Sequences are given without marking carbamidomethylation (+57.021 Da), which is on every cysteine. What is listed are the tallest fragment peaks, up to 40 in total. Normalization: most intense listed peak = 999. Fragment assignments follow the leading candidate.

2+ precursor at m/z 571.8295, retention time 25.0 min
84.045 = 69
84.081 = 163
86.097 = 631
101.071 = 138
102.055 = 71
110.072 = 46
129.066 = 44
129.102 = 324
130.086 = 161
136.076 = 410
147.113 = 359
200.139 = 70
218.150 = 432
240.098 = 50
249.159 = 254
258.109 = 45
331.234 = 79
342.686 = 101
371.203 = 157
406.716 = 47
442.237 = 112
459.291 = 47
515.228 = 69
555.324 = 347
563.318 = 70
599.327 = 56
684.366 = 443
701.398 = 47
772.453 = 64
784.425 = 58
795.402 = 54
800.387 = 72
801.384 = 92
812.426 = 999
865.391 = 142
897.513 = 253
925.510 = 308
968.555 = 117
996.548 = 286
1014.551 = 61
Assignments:
m/z 147.113: y1 +K
m/z 218.150: y2 +A
m/z 331.234: y3 +I
m/z 459.291: y4 +Q
m/z 772.453: y7 +ALE
m/z 371.203: b3 +RVD
m/z 442.237: b4 +A
m/z 555.324: b5 +L
m/z 684.366: b6 +E
m/z 342.686: b6^2+
m/z 812.426: b7 +Q
m/z 406.716: b7^2+
m/z 925.510: b8 +I
m/z 996.548: b9 +A
m/z 129.102: y1-18
m/z 130.086: y1-17
m/z 200.139: y2-18
m/z 795.402: b7-17
m/z 784.425: a7
m/z 897.513: a8
m/z 968.555: a9
m/z 563.318: parent-17^2+
m/z 240.098: internal EQ-18
m/z 258.109: internal EQ
m/z 84.045: E-18 immonium
m/z 84.081: K-17 immonium
m/z 86.097: L/I immonium
m/z 101.071: Q immonium
m/z 102.055: E immonium
Possible peptides:
1) RVDALEQIAK | 99%
Modified residues: none | Molecular formula: C49H87N15O16 | Calculated monoisotopic mass: 1141.6455 Da | Backbone bonds with an ion: 7 of 9 | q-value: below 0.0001 | Protein: Oxidoreductase (SMACR_03789, A0A8S9A365) | Protein's organism: Sordaria macrospora

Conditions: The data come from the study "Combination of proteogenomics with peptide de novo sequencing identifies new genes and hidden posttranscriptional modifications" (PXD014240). The biological source of the sample is Sordaria macrospora. Sample details: strain: R19027 (wild type); genotype: wild type; genome: PRJNA391581; material: mycelium; time: 7 days; medium: BMM liquid medium; method: trypsin digestion, pH 8. enzyme=trypsin.